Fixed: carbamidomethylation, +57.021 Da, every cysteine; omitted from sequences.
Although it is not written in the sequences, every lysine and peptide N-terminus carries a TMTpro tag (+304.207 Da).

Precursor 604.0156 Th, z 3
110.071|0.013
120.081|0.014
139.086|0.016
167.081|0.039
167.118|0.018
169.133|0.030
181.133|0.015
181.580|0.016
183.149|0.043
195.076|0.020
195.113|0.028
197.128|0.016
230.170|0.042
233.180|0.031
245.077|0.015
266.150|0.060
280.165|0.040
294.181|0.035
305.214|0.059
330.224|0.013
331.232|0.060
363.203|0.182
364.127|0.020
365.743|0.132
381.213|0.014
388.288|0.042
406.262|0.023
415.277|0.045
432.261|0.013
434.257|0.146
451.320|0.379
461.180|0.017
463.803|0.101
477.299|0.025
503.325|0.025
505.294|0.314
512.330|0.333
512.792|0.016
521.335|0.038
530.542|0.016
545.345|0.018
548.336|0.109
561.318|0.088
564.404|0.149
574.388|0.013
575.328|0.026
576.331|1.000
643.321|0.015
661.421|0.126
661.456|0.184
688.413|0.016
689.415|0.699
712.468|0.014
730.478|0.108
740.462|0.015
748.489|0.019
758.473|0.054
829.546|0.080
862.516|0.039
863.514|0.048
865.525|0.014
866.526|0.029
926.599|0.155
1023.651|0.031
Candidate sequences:
  EAALPPVS[+79.9663]PLK (prob. 0.99)
Molecular formula: C68[13C]14H139N14[15N]4O24P
Error: -2.7 ppm
Share of listed intensity explained: 81%
Bond coverage: 8 of 10
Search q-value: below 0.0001
Source protein: Eukaryotic translation initiation factor 4 gamma 1 (EIF4G1, Q04637)
Location: 1224-1234
Neutral mass: 1809.025 Da
Explained peaks:
y1: 451.320
y2: 564.404
y3: 661.456
y3++: 331.232
y6++: 512.792
y7++: 561.318
b1: 434.257
b2: 505.294
b3: 576.331
b4: 689.415
y4-H3PO4: 730.478
y4-H3PO4++: 365.743
y5-H3PO4: 829.546
y5-H3PO4++: 415.277
y6-H3PO4: 926.599
y6-H3PO4++: 463.803
y7-H3PO4: 1023.651
y7-H3PO4++: 512.330
a1: 406.262
a2: 477.299
a3: 548.336
a4: 661.421
internal-PP-CO: 167.118
internal-PV-CO: 169.133
internal-PP: 195.113
internal-PV: 197.128
internal-PPV: 294.181
internal-PVS[+79.9663]: 364.127
internal-PPVS[+79.9663]: 461.180
whole tag: 305.214

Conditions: Species sampled: Homo sapiens. Conditions of this sample: material: cortical organoids. Digested with trypsin. How were the spectra acquired? On Orbitrap Fusion Lumos, using HCD.